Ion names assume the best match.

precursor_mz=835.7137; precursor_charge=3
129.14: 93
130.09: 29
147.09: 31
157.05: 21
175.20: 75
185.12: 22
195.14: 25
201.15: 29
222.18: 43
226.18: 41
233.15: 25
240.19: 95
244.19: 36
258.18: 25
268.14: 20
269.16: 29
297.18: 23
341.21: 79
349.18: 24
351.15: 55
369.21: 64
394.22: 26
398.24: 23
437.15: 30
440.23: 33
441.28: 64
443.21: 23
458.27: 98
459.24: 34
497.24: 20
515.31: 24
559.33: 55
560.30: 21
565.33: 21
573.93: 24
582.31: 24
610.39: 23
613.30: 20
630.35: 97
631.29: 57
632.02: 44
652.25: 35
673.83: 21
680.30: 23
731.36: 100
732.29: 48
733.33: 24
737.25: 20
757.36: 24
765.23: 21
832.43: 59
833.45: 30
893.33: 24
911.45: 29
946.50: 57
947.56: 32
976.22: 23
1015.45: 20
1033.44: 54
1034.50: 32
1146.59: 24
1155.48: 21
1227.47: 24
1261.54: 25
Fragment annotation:
y1-H2O	157.05
y1	175.20
b3 2+	185.12
b2	240.19
a3	341.21
b3-H2O	351.15
b3	369.21
b4	440.23
y4-NH3	441.28
y4	458.27
y4 isotope	459.24
b5	497.24
y5	559.33
y5 isotope	560.30
y11 2+ or b11-H3PO4 2+	573.93
a6	582.31
b6	610.39
y6-NH3	613.30
y6	630.35
y7	731.36
y7 isotope	732.29
b13 2+	737.25
y14 2+	757.36
y8	832.43
y8 isotope	833.45
y9	946.50
y9 isotope	947.56
b19-H2O 2+ or y10-H2O	1015.45
y10 or y19 2+	1033.44
y11	1146.59
b11-NH3	1227.47
b12-H3PO4 or y12	1261.54
Ranking:
1) (-17.03)-QKEAGLS(+79.97)QSHDDLSNTTATPSVR - 55%
2) (-17.03)-QKEAGLSQS(+79.97)HDDLSNTTATPSVR - 45%
Same sequence; the site is what is uncertain.
Neutral mass: 2504.119 Da

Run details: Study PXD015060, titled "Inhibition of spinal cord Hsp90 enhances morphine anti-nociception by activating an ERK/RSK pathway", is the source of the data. The sample material stems from Mus musculus. Sample conditions: material: spinal cord lysate; extract: SDS-PAGE gel slice, in-gel trypsin digest. Acquisition instrument: Orbitrap Fusion Lumos. Fragment masses are of low resolution, good to about 0.5 m/z.